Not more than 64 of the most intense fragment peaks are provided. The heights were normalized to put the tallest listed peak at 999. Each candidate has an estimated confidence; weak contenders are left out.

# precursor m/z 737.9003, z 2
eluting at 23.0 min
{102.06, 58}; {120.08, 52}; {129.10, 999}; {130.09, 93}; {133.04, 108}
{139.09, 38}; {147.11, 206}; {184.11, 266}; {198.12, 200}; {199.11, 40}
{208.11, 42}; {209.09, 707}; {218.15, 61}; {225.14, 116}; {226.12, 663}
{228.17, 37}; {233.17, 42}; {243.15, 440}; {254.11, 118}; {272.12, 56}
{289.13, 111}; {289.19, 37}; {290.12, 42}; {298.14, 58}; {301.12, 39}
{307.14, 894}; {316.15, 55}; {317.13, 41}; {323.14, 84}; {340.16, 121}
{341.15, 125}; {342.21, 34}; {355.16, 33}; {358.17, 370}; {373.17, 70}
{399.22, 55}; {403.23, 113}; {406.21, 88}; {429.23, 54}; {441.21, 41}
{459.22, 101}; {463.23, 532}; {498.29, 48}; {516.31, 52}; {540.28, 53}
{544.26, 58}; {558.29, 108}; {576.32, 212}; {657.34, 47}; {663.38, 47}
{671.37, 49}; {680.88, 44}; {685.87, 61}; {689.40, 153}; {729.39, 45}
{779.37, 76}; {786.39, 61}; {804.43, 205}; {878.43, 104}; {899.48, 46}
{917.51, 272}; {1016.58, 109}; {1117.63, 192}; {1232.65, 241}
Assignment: NKDTVLDIIGVC[Carbamidomethyl]K
Est. probability: 0.99
Close rivals: none
PTMs: carbamidomethylation on C12; Formula: C63H111N17O21S; Theoretical neutral mass: 1473.7861 Da; Share of listed intensity explained: 73%; Order not shown by the fragments: none
Labelled peaks:
129.10: y1-H2O
130.09: y1-NH3
133.04: imm. C(cam)
147.11: y1
225.14: b2-H2O
226.12: b2-NH3
243.15: b2
289.13: y2-H2O
290.12: y2-NH3
298.14: internal DTV-H2O
307.14: y2
316.15: internal DTV
317.13: internal GVC[Carbamidomethyl]
340.16: b3-H2O
341.15: b3-NH3
358.17: b3
399.22: internal DIIG
406.21: y3
429.23: internal DTVL
441.21: b4-H2O
459.22: b4
463.23: y4
540.28: b5-H2O
558.29: b5
576.32: y5
671.37: b6
680.88: y12(2+)
689.40: y6
729.39: parent-NH3(2+)
786.39: b7
804.43: y7
899.48: b8
917.51: y8
1016.58: y9
1117.63: y10
1232.65: y11

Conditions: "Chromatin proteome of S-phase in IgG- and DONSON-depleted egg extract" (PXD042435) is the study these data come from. Sample: Xenopus laevis. Conditions of this sample: material: egg extract replicating chromatin; fraction: band 08. The protease used was trypsin. The measurements were made on Orbitrap Fusion Lumos.